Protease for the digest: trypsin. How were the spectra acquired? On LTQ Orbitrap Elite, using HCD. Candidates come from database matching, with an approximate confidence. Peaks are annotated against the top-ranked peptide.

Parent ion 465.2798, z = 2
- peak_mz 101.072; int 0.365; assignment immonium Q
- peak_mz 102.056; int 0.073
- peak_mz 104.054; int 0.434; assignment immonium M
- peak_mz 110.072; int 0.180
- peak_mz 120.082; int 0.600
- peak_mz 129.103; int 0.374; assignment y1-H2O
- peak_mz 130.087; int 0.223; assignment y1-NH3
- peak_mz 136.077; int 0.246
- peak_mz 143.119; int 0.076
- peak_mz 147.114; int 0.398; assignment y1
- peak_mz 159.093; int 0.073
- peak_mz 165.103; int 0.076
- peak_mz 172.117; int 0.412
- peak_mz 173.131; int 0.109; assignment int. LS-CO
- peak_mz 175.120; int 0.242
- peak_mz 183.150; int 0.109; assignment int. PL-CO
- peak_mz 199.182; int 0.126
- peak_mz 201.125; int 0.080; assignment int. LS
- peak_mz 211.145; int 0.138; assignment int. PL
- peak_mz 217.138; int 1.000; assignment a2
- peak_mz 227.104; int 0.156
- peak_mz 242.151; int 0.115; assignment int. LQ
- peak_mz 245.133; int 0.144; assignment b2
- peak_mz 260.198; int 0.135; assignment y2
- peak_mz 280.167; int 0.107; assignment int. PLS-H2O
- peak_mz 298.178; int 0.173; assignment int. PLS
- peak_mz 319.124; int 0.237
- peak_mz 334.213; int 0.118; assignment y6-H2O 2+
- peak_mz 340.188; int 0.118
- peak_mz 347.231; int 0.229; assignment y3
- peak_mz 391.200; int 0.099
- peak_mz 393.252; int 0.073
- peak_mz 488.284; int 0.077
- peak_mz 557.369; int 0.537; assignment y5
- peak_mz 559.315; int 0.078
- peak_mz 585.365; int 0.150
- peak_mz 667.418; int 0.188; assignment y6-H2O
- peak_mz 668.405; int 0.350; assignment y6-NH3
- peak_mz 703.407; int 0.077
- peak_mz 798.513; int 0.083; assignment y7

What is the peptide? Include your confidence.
{"MLQPLSIK": "near certain, 99%"}